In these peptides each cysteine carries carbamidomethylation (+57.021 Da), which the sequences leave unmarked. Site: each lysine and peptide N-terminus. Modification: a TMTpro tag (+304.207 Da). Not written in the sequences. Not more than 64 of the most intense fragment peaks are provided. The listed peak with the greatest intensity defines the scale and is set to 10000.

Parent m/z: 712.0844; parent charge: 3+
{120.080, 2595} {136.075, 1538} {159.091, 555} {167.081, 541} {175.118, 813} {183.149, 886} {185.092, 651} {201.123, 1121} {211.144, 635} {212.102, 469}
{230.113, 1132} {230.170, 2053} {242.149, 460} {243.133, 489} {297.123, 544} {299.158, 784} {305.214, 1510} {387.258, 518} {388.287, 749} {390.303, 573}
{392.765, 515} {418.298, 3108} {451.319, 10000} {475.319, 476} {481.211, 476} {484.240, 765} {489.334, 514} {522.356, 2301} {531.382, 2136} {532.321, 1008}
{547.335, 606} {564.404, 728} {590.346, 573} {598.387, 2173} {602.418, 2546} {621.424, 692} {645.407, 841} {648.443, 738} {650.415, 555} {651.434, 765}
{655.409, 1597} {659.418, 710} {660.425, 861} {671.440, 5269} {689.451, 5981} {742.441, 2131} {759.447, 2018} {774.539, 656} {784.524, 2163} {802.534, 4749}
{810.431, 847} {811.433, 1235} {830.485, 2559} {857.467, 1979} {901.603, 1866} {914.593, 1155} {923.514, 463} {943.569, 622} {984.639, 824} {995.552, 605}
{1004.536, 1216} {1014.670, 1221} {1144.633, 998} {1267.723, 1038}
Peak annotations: y(1) (451.319), y(2) (598.387), y(3) (655.409), y(4) (742.441), y(5) (857.467), y(6) (1004.536), b(1) (418.298), b(2) (531.382), b(3) (602.418), b(4) (689.451), b(5) (802.534), b(6) (901.603), b(4)-18 (671.440), b(5)-18 (784.524), b(7)-18 (984.639), a(1) (390.303), a(5) (774.539), internal SL (201.123), internal TQ-18 (212.102), internal TQ (230.113), immonium F (120.080), intact tag (305.214)
Hits:
1. ILASLVTQFDSGFK, 99%
Formula: C87[13C]14H162N18[15N]4O27
Calculated mass: 2133.2331 Da
Precursor error: -0.8 ppm
Matched intensity: 60%
Bonds covered: 12 of 13
Order taken from the database: T7-Q8

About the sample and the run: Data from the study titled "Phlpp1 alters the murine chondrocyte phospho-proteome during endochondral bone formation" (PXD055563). The material is from Mus musculus. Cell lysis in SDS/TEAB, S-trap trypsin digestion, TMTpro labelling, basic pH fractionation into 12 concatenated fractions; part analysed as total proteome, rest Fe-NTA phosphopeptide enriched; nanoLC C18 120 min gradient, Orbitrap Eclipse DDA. Sample conditions: material: chondrocytes; extract: total protein (unenriched); fraction: 04. The enzyme used for digestion was trypsin.